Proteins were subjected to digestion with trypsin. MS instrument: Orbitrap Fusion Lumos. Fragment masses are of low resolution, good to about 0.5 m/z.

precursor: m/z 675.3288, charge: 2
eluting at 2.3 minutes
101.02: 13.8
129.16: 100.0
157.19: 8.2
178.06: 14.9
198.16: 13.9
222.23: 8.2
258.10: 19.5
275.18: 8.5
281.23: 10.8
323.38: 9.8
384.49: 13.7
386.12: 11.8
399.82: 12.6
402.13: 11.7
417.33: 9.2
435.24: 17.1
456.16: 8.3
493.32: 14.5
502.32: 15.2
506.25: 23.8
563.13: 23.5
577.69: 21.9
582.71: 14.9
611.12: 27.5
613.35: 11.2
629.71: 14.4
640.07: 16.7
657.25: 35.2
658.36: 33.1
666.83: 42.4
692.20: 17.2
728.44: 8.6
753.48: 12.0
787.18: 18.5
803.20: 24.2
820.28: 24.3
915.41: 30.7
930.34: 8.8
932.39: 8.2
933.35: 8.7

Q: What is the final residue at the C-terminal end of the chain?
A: Lysine, i.e. K.

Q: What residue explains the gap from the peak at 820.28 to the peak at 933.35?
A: It works out to 113.07, which fits leucine or isoleucine (L/I) (residue mass 113.08).

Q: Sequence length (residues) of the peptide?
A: 12 residues in total.

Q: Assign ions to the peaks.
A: {"275.18": "y2", "435.24": "y3", "506.25": "y4", "563.13": "y5", "692.20": "y6", "820.28": "y7", "933.35": "y8", "787.18": "b7", "915.41": "b9", "129.16": "y1-H2O", "258.10": "y2-NH3", "803.20": "y7-NH3", "198.16": "b2-H2O", "101.02": "a1", "502.32": "a5"}

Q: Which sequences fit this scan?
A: KSNSLQEGAC[Carbamidomethyl]QK - confident, 99%